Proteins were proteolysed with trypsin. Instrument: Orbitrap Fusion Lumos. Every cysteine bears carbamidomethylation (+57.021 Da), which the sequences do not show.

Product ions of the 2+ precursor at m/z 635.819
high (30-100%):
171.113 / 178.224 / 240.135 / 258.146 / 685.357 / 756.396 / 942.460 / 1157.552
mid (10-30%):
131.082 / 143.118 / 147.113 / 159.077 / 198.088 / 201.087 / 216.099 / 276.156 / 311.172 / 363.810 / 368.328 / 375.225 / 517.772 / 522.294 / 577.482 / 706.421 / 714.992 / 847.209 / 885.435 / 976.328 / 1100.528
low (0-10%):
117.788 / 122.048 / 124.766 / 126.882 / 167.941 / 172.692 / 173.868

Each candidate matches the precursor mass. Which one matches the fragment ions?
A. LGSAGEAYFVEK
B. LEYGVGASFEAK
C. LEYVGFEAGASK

Answer: A

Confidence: confident
Ion assignments:
942.460: y8
1157.552: y11
756.396: y6
685.357: y5
171.113: b2
240.135: b3-H2O
258.146: b3
1100.528: y10
276.156: y2
198.088: internal-GSA-H2O
885.435: y7
522.294: y4
375.225: y3
147.113: y1
159.077: internal-SA
311.172: b4-H2O
201.087: internal-EA
216.099: internal-GSA
131.082: internal-SA-CO
143.118: a2